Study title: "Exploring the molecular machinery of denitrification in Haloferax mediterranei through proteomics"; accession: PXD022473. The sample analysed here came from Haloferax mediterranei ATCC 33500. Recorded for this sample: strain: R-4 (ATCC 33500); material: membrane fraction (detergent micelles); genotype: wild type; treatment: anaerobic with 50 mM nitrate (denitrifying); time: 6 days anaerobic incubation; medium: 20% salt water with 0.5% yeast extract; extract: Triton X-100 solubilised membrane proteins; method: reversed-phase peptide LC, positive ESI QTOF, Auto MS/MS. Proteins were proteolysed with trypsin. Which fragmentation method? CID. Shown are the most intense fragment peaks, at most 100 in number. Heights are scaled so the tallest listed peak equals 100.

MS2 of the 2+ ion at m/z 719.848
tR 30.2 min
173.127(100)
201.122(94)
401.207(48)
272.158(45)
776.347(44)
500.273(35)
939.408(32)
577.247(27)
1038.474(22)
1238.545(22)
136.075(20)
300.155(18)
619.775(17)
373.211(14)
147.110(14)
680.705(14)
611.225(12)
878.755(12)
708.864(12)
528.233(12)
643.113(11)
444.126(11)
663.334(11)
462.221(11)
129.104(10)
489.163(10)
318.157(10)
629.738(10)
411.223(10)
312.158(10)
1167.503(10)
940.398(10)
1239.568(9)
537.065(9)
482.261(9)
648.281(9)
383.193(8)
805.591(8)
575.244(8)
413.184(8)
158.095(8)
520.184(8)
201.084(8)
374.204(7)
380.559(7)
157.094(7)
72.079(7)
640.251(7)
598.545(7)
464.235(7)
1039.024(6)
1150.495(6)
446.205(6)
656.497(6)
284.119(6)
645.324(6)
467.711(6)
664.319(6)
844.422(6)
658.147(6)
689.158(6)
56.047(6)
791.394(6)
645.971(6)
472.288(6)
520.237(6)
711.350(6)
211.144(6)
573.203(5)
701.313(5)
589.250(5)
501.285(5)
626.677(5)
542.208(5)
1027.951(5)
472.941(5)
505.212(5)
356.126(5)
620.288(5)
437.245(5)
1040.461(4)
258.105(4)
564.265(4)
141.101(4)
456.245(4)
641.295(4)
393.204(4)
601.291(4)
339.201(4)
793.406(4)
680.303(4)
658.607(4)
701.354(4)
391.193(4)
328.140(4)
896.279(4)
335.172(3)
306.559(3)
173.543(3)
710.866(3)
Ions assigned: {"V immonium": 72.079, "Y immonium": 136.075, "y1": 147.110, "a2": 173.127, "b2": 201.122, "b3": 272.158, "internal VAE": 300.155, "a4": 373.211, "b4-H2O": 383.193, "b4": 401.207, "y4": 462.221, "b5-H2O": 482.261, "b5": 500.273, "y5": 577.247, "y12²⁺": 619.775, "b6-H2O": 645.324, "y6": 648.281, "b6": 663.334, "y7-H2O": 701.313, "y8": 776.347, "b8": 791.394, "b9-H2O": 844.422, "y9": 939.408, "y10": 1038.474, "y11-NH3": 1150.495, "y11": 1167.503, "y12": 1238.545}
Suggested sequence: TVAEVYGAADGEEK [fairly confident, 90%]
PTMs: none | Molecular formula: C61H95N15O25 | Share of listed intensity explained: 57% | Bonds covered: 9 of 13 | Taxon: Haloferax mediterranei | Measured neutral mass: 1437.681 Da